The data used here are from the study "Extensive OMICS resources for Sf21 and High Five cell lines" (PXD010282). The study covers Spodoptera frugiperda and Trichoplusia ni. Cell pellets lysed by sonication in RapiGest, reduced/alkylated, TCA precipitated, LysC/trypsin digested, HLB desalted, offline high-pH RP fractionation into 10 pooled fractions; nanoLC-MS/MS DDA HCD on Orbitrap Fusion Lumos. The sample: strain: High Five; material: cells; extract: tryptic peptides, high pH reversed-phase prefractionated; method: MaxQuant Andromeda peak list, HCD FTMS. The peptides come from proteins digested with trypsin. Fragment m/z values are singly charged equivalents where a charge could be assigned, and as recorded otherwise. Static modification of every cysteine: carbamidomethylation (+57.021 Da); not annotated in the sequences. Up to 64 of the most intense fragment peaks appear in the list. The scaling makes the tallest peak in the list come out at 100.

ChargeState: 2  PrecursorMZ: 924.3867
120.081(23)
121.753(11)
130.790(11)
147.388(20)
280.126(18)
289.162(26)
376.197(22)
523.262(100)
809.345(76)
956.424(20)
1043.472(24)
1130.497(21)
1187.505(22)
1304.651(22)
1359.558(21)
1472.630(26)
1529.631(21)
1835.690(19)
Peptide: GNFGGGGGGGSSFGGGN[Deamidated]FSGGR
Certainty: probable
Formula: C76H106N26O29 | Precursor error: -1.7 ppm | Matched intensity: 76% | Protein: Heterogeneous nuclear ribonucleoprotein K isoform X1 (LOC113503775, A0A7E5WLP0) | Position in protein: 267-288 | Taxon: Trichoplusia ni
Assignments: 289.16 [y3], 376.20 [y4], 523.26 [y5], 809.35 [y9], 956.42 [y10], 1043.47 [y11], 1130.50 [y12], 1187.51 [y13], 1472.63 [y18], 1529.63 [y19], 120.08 [F immonium]